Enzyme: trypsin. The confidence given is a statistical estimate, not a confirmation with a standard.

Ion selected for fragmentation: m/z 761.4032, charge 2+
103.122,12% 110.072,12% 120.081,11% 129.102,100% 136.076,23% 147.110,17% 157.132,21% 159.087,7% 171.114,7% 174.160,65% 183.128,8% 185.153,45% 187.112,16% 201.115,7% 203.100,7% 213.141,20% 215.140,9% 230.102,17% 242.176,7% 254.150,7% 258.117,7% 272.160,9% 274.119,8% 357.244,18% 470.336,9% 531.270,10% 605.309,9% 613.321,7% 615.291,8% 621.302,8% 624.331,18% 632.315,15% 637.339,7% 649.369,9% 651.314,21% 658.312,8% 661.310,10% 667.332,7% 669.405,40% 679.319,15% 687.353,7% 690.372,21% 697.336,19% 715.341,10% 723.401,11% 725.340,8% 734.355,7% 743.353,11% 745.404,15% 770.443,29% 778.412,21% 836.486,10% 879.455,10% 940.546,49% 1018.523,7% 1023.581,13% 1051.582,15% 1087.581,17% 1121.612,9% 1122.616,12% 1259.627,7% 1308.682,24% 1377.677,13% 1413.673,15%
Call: ALSYM(ox)GLTPNTPLK (confidence 99%)
Calculated monoisotopic mass: 1520.7909 Da
Precursor error: +0.6 ppm
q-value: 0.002
Neutral mass: 1520.792 Da
Residues the ladder does not order: A1-S3, G6-L7, P9-T11, P12-L13
Annotation:
103.122,12%[?] 110.072,12%[?] 120.081,11%[?] 129.102,100%[y1-H2O] 136.076,23%[immonium Y] 147.110,17%[y1] 157.132,21%[a2] 159.087,7%[?] 171.114,7%[?] 174.160,65%[?] 183.128,8%[?] 185.153,45%[?] 187.112,16%[?] 201.115,7%[?] 203.100,7%[?] 213.141,20%[?] 215.140,9%[?] 230.102,17%[?] 242.176,7%[?] 254.150,7%[b3-H2O] 258.117,7%[?] 272.160,9%[b3] 274.119,8%[?] 357.244,18%[y3] 470.336,9%[?] 531.270,10%[?] 605.309,9%[?] 613.321,7%[?] 615.291,8%[?] 621.302,8%[?] 624.331,18%[?] 632.315,15%[?] 637.339,7%[?] 649.369,9%[?] 651.314,21%[?] 658.312,8%[?] 661.310,10%[?] 667.332,7%[?] 669.405,40%[y6] 679.319,15%[?] 687.353,7%[?] 690.372,21%[?] 697.336,19%[?] 715.341,10%[?] 723.401,11%[?] 725.340,8%[?] 734.355,7%[b7-H2O] 743.353,11%[?] 745.404,15%[?] 770.443,29%[y7] 778.412,21%[?] 836.486,10%[?] 879.455,10%[?] 940.546,49%[y9] 1018.523,7%[?] 1023.581,13%[y10-CH4SO] 1051.582,15%[?] 1087.581,17%[y10] 1121.612,9%[?] 1122.616,12%[?] 1259.627,7%[?] 1308.682,24%[?] 1377.677,13%[?] 1413.673,15%[?]